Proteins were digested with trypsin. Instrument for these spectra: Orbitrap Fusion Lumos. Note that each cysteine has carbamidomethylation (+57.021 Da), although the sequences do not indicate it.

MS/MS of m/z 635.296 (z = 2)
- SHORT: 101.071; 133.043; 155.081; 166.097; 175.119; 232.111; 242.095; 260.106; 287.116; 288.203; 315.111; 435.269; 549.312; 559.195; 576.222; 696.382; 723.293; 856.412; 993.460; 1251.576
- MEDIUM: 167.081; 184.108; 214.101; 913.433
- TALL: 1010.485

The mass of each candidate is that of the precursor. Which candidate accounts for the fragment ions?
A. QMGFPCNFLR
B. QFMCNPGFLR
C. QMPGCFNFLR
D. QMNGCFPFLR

The answer is C, QMPGCFNFLR. Ion matches (b and y): 6 for A, 3 for B, 9 for C and 5 for D.

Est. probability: 99%
Fragment ions: y_8 1010.485; y_7 913.433; a_2 232.111; y_6 856.412; y_5 696.382; b_2-H2O 242.095; y_1 175.119; y_4 549.312; PGC internal 315.111; b_2 260.106; PG internal 155.081; y_8-NH3 993.460; y_3 435.269; y_2 288.203; PGCFN internal 576.222; PGCFNF internal 723.293; immonium C(cam) 133.043; a_1 101.071